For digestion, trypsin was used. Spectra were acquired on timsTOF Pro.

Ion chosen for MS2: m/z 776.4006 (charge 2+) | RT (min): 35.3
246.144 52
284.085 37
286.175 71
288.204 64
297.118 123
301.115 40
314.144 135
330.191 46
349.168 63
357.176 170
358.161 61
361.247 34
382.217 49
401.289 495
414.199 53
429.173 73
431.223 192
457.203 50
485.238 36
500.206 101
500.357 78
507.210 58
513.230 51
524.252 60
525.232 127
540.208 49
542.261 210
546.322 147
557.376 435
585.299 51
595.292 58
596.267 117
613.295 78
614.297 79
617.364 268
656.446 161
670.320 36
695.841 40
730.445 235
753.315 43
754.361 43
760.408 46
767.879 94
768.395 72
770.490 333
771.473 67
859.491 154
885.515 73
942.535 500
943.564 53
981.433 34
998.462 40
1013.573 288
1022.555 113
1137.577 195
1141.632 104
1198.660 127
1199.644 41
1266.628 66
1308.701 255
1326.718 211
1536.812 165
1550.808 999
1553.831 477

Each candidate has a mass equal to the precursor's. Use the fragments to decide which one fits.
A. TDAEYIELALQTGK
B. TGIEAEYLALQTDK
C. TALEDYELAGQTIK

TALEDYELAGQTIK, option C.

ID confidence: 99%
Peak annotations: 361.247 is y3, 546.322 is y5, 617.364 is y6, 730.445 is y7, 859.491 is y8, 1022.555 is y9, 1137.577 is y10, 1266.628 is y11, 286.175 is b3, 767.879 is prec-NH3^2